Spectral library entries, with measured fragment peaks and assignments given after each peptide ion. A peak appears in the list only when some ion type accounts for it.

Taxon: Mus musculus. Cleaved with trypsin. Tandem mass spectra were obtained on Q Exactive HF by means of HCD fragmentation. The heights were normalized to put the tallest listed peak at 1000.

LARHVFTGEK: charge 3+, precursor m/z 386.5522
102.055,"133" = immonium E
110.072,"268" = immonium H
120.081,"373" = immonium F
129.102,"1000" = y1-H2O
130.086,"562" = y1-NH3
147.113,"580" = y1
157.133,"295" = a2
239.649,"157" = b4(2+)
333.177,"209" = y3
341.229,"229" = b3
434.223,"218" = y4
441.749,"161" = b8(2+)
478.286,"575" = b4
522.782,"267" = y9(2+)
549.364,"155" = a5
577.354,"144" = b5
581.294,"230" = y5
Est. probability: 99%

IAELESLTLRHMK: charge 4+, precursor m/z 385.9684
102.055,"1000" = immonium E
104.053,"151" = immonium M
129.102,"315" = y1-H2O
130.086,"237" = y1-NH3
147.113,"351" = y1
157.133,"353" = a2
185.128,"767" = b2
278.153,"183" = y2
314.171,"713" = b3
393.225,"505" = y6(2+)
449.766,"147" = y7(2+)
493.284,"527" = y8(2+)
548.799,"287" = y9-H2O(2+)
684.392,"134" = y5
785.444,"299" = y6
Est. probability: 99%

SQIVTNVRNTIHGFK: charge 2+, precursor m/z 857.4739
110.072,"320" = immonium H
129.102,"179" = y1-H2O
147.113,"200" = y1
195.088,"134" = int HG
216.098,"1000" = b2
294.181,"109" = y2
329.182,"501" = b3
342.156,"97" = int HGF
351.203,"716" = y3
428.249,"110" = b4
470.252,"77" = y4-H2O
488.261,"567" = y4
682.373,"228" = b12(2+)
693.384,"96" = y12(2+)
693.887,"111" = y12(2+) isotope
710.885,"580" = b13(2+)
749.931,"156" = y13(2+)
784.421,"200" = b14(2+)
848.470,"317" = parent-H2O(2+)
848.963,"504" = parent-NH3(2+)
898.514,"70" = b8
972.537,"85" = y8
1113.605,"100" = b10
1185.651,"124" = y10
1198.693,"258" = a11
1226.683,"586" = b11
1269.671,"75" = y11-NH3
1286.696,"295" = y11
1363.744,"415" = b12
1385.764,"178" = y12
1498.850,"76" = y13
Est. probability: 99%

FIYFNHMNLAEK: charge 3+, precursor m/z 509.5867
102.055,"83" = immonium E
104.053,"59" = immonium M
110.072,"93" = immonium H
120.081,"1000" = immonium F
129.102,"277" = y1-H2O
130.086,"219" = y1-NH3
136.076,"265" = immonium Y
147.113,"334" = y1
233.165,"516" = a2
258.144,"132" = y2-H2O
261.160,"65" = b2
276.154,"84" = y2
421.711,"66" = y7(2+)
478.733,"67" = y8(2+)
552.262,"72" = y9(2+)
574.322,"74" = y5
633.798,"110" = y10(2+)
705.357,"83" = y6
842.416,"69" = y7
956.461,"76" = y8
Est. probability: 99%

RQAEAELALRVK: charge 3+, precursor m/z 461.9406
102.055,"425" = immonium E
129.102,"295" = y1-H2O
130.086,"167" = y1-NH3
147.113,"315" = y1
201.088,"100" = int AE
293.706,"79" = y5(2+)
350.247,"110" = y6(2+)
356.203,"149" = b3
402.284,"86" = y3
485.247,"502" = b4
515.367,"431" = y4
528.290,"102" = a5
556.283,"610" = b5
569.379,"85" = y5-NH3
569.823,"129" = b10(2+)
586.404,"938" = y5
657.333,"185" = a6
685.326,"1000" = b6
699.489,"390" = y6
798.405,"123" = b7
828.528,"99" = y7
Est. probability: 99%